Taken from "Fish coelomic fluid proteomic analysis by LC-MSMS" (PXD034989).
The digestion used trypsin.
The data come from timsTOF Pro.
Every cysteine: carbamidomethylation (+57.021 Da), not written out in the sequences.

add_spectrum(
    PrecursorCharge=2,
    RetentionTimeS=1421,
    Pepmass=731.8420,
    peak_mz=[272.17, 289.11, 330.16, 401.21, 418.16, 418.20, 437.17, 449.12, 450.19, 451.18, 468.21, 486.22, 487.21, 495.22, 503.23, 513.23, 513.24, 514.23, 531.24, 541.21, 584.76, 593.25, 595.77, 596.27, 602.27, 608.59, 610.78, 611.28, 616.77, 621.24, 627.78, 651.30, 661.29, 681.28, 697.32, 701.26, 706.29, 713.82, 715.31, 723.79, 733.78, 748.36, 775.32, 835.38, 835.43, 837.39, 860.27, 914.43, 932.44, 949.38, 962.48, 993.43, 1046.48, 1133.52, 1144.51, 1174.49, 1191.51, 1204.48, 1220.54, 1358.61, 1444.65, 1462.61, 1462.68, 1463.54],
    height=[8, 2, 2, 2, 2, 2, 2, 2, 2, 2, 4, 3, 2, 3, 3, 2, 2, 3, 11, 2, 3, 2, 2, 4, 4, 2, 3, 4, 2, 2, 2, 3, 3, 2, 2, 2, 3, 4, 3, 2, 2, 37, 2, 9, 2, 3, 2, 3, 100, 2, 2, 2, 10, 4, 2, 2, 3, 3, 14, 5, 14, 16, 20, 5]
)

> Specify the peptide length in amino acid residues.
Length: 13 residues.

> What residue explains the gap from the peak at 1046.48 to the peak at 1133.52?
The residue mass of serine (S) is 87.03, which matches the gap of 87.04.

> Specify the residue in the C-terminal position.
Arginine, R.

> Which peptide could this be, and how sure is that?
LESSNPSPSYEPR
Estimated probability: 99%

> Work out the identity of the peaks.
932.44 = y8+ | 748.36 = y6+ | 1462.68 = parent+ | 1220.54 = y11+ | 531.24 = b5+ | 1046.48 = y9+ | 835.38 = y7+ | 272.17 = y2+ | 1133.52 = y10+ | 602.27 = y11-NH3++ | 611.28 = y11++ isotope | 914.43 = y8-H2O+ | 715.31 = b7+ | 651.30 = y5+ | 610.78 = y11++ | 1191.51 = b11+ | 418.16 = internal ESSN | 289.11 = internal SSN | 513.23 = b5-H2O+ | 330.16 = b3+ | 697.32 = b7-H2O+ | 1174.49 = b11-NH3+ | 401.21 = y3+ | 418.20 = y7++

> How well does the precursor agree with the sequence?
Computed m/z 731.8441, giving -2.8 ppm error.

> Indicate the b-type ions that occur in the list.
b3, b5, b7 and b11.

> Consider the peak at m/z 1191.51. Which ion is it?
Assignment for m/z 1191.51: b11+, i.e. the first 11 residues (LESSNPSPSYE), charge 1+.

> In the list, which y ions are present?
y2, y3, y5, y6, y7, y8, y9, y10 and y11.